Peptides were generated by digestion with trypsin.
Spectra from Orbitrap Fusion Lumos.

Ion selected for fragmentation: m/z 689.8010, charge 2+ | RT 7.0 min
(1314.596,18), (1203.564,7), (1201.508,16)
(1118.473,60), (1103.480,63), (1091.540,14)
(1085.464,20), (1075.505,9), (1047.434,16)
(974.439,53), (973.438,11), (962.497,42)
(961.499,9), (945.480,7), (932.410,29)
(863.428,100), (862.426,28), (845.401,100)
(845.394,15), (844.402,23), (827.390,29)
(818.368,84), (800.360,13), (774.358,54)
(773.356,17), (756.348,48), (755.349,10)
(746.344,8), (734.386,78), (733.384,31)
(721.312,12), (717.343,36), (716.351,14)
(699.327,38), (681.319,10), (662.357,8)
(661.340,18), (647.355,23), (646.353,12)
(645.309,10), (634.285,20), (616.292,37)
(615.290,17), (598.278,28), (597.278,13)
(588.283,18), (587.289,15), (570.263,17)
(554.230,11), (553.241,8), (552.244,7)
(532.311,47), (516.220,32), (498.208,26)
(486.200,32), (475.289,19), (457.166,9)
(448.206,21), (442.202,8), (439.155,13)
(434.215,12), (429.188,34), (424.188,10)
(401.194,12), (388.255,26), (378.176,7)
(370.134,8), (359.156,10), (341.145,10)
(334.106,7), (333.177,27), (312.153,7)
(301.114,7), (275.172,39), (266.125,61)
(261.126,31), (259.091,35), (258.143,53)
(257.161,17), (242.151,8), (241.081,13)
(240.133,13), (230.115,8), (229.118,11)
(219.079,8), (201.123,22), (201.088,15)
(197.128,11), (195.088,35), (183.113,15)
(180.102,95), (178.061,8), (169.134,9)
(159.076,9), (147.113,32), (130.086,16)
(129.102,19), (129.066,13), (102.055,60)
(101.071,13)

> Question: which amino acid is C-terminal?
K, that is, lysine.

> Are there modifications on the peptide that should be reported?
Yes, it carries oxidation on M2.

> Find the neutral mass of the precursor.
1377.587 Da, which is the difference m/z − 1.00728 multiplied by 2.

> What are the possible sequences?
IM(+15.99)ADNPSWDGEK
Estimated probability: 99%

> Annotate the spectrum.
{"y_7": 818.368, "E immonium": 102.055, "y_10": 1118.473, "y_2-H2O": 258.143, "y_1": 147.113, "b_2": 261.126, "y_8": 932.410, "y_3": 333.177, "y_4": 448.206, "y_5": 634.285, "y_1-H2O": 129.102, "y_1-NH3": 130.086, "y_9": 1047.434, "y_11-CH4SO": 1201.508, "y_7-H2O": 800.360, "y_6": 721.312, "b_2-CH4SO": 197.128, "b_7-CH4SO": 681.319}

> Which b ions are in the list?
b2.

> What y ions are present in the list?
y1, y3, y4, y5, y6, y7, y8, y9 and y10.

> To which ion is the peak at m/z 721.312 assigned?
The signal at m/z 721.312 is annotated y_6: the last 6 residues (SWDGEK), charge 1+.

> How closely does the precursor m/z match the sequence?
By calculation the m/z is 689.8008, which means an error of +0.3 ppm.